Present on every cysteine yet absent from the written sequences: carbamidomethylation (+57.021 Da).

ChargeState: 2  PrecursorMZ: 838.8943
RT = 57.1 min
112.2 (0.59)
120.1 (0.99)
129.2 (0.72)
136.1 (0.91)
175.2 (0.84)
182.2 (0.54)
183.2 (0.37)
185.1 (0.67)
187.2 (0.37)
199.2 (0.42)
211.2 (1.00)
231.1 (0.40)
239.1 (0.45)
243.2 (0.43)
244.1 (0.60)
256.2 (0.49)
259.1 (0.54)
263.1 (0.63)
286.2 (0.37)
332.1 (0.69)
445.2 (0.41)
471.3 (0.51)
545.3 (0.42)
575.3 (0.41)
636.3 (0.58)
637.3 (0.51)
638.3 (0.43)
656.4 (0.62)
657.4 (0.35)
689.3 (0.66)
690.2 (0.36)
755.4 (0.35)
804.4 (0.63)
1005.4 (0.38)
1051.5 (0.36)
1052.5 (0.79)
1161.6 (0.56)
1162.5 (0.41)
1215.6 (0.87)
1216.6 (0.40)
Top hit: DM(+15.99)SLYGLEDYTVVR
Reliability: 90%
Modified residues: oxidation on M2
Chemical formula: C73H113N17O26S
Precursor error: -1.4 ppm
Bond coverage: 3 of 13
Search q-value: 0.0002
Protein match: Gamma-aminobutyraldehyde dehydrogenase (patD, Q8X9W5)
Residues: 455-468
Residues whose order the peaks leave open: D1-M2, S3-Y5, G6-V13
Labelled peaks: imm Y = 136.1, y1+ = 175.2, y2-H2O+ = 256.2, b2+ = 263.1, b3-H2O+ = 332.1, b4-H2O+ = 445.2, y9+ = 1051.5

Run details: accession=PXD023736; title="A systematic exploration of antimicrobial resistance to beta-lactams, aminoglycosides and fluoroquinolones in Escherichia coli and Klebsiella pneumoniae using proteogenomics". The sample comes from Escherichia coli. Sample conditions: material: cell pellet; medium: Mueller-Hinton II broth; time: overnight culture. Digested with trypsin. Instrument = Orbitrap Fusion Lumos; fragmentation = HCD. Fragments were measured at unit resolution, so match them within 0.5 m/z.